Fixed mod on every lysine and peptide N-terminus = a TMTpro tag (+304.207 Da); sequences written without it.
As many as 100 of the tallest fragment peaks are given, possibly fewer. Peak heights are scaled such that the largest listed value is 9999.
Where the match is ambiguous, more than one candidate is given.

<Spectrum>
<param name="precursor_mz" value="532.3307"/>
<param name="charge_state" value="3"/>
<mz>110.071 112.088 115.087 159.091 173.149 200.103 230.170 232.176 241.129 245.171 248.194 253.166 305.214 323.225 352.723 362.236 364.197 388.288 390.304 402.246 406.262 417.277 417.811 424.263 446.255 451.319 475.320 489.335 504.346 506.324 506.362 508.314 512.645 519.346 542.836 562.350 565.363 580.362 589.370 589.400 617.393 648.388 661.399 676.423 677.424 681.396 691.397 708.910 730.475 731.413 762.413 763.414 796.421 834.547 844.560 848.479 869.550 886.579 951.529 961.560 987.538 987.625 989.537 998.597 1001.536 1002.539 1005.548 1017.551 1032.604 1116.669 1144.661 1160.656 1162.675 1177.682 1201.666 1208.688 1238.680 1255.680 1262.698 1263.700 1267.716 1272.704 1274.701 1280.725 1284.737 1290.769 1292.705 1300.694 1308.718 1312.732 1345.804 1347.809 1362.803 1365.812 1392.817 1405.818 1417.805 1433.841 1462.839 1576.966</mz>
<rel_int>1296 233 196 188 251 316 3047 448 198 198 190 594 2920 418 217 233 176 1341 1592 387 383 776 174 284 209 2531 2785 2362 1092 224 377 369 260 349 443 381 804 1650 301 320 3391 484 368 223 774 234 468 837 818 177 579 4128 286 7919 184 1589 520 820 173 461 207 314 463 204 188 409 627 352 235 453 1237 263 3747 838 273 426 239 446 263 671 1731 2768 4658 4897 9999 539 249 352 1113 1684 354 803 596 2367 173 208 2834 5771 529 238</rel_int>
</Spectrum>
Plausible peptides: {"LAQIREEK": "99%"}
PTMs: only the fixed ones; Molecular formula: C58[13C]14H125N15[15N]4O20; Backbone bonds with an ion: 7 of 7; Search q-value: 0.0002; Residues whose order the peaks leave open: none
Peaks accounted for: [(112.09, "immonium R-NH3"), (305.21, "whole tag"), (390.30, "a1"), (451.32, "y1"), (489.34, "b2"), (508.31, "b6^2"), (562.35, "y2-H2O"), (580.36, "y2"), (589.40, "a3"), (617.39, "b3"), (691.40, "y3-H2O"), (730.48, "b4"), (848.48, "y4-NH3"), (869.55, "b5-NH3"), (886.58, "b5"), (961.56, "y5-NH3"), (998.60, "b6-NH3"), (1116.67, "a7"), (1144.66, "b7"), (1160.66, "y7-NH3"), (1177.68, "y7")]

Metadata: The material is from Mus musculus. Recorded for this sample: strain: C57BL/6J; genotype: wild type; mixed in run: ages 6, 15, 24 and 30 months. Digestion was done with trypsin. The instrument in this experiment was Orbitrap Fusion Lumos.